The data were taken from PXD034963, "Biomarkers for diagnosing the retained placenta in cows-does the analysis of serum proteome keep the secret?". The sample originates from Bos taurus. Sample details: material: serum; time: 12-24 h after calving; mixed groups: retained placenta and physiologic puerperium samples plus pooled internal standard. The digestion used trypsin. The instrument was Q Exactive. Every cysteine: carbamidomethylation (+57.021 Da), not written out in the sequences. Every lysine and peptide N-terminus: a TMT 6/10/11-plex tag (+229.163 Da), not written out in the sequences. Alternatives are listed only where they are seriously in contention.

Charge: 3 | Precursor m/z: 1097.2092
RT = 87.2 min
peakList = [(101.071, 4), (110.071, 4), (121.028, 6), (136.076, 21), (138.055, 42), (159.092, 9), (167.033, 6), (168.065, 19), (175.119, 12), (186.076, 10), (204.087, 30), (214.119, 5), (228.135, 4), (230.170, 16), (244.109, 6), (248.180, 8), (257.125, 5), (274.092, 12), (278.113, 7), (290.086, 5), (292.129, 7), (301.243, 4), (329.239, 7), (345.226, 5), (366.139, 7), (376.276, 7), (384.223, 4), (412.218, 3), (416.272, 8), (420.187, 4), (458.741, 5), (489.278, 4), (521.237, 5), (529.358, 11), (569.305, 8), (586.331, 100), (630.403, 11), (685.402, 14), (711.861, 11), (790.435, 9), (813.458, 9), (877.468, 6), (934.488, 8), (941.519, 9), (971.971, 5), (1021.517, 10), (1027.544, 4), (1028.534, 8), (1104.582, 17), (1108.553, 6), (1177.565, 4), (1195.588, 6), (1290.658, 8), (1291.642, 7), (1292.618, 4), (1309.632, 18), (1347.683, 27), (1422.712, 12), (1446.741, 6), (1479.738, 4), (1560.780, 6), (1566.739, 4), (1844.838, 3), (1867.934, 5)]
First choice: VSITCSGSSSNIGSYNVGWYQQVPGSGLR
Confidence in the match: 99%
Error: +0.7 ppm | Matched intensity: 68% | Order not fixed by the main ion series: S14-Y15, G25-S26, G27-L28
Explained peaks: 586.33 = y6, 1347.68 = y12, 136.08 = immonium Y, 1309.63 = b11, 1104.58 = y10, 230.17 = whole tag, 685.40 = y7, 175.12 = y1, 1422.71 = b12, 630.40 = b4, 529.36 = b3, 1021.52 = b8, 159.09 = immonium W, 941.52 = y9, 790.44 = b5, 813.46 = y8, 1290.66 = y11, 416.27 = b2, 569.31 = y6-17, 934.49 = b7, 292.13 = YQ internal, 329.24 = b1, 278.11 = YN internal, 877.47 = b6, 1560.78 = y14, 1108.55 = b9, 244.11 = GW internal, 1195.59 = b10, 1446.74 = y13, 1867.93 = y17, 257.13 = QQ internal, 214.12 = NV internal, 345.23 = y3, 420.19 = YQQ internal, 301.24 = a1, 228.14 = NI internal, 1479.74 = b13, 101.07 = immonium Q, 489.28 = y5, 1292.62 = b11-17, 1177.57 = b10-18, 412.22 = PGSGL internal